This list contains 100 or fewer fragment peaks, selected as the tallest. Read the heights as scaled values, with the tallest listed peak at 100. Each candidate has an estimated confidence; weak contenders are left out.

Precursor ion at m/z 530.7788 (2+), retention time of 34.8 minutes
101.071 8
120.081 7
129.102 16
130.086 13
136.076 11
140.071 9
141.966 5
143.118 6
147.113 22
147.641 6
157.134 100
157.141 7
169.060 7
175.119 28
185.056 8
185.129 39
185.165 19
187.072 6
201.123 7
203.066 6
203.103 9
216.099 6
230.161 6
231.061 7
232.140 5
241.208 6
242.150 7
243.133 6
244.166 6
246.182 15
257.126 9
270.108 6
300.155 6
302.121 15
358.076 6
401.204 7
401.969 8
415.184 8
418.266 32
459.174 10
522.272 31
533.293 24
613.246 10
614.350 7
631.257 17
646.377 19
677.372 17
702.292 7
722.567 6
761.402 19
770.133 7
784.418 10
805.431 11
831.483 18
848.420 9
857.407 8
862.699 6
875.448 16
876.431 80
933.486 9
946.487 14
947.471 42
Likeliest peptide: LAN(deam)DIDTAVK
Estimated confidence: 99%
Chemical formula: C45H77N11O18; Theoretical neutral mass: 1059.5448 Da; Precursor error: -1.7 ppm; Backbone bonds with an ion: 8 of 9; Order not shown by the fragments: T7-A8
Fragment assignments:
- 129.102: y1-H2O
- 130.086: y1-NH3
- 147.113: y1
- 157.134: a2
- 185.129: b2
- 187.072: int. AN(deam)
- 203.066: int. N(deam)D-CO
- 231.061: int. N(deam)D
- 246.182: y2
- 300.155: b3
- 401.204: int. IDTA
- 415.184: b4
- 418.266: y4
- 459.174: int. N(deam)DID
- 522.272: p-NH3^2+
- 533.293: y5
- 646.377: y6
- 761.402: y7
- 876.431: y8
- 947.471: y9

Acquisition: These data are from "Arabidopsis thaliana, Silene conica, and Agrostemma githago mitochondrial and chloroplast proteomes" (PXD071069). Experimental condition: organism: Arabidopsis thaliana; strain: Col-0; material: purified chloroplasts from rosette leaves; time: about 9 weeks after sowing; medium: potting mix, short day (10 h light); extract: PreOmics iST lysis, S-trap tryptic digest. Enzyme: trypsin. Fragment spectra were generated by HCD and measured on Q Exactive HF.